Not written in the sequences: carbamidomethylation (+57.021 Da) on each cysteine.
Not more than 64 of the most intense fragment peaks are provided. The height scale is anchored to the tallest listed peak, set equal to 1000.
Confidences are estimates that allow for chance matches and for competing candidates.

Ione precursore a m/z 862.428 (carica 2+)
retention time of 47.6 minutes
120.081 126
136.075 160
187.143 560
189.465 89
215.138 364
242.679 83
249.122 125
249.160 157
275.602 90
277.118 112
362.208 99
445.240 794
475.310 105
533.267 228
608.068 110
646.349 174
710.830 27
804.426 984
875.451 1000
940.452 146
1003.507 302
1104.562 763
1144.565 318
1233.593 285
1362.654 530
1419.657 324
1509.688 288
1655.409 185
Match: TIFEETQAGTITQER
Confidence in the match: 99%
Modified residues: none; Calculated mass: 1722.8424 Da; Explained intensity: 70%; Bond coverage: 9 of 14; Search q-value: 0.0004; Precursor neutral mass: 1722.841 Da
Peak labels: imm F = 120.081; a_2 = 187.143; b_2 = 215.138; int(FE-CO) = 249.122; int(FE) = 277.118; b_3 = 362.208; y_4 = 533.267; y_5 = 646.349; y_7 = 804.426; y_8 = 875.451; y_9 = 1003.507; y_10 = 1104.562; y_11 = 1233.593; y_12 = 1362.654; y_13 = 1509.688

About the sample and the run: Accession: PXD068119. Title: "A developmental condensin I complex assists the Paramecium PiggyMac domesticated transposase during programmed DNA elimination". The sample derives from Paramecium tetraurelia. Digested with trypsin. Instrument used: timsTOF Pro 2.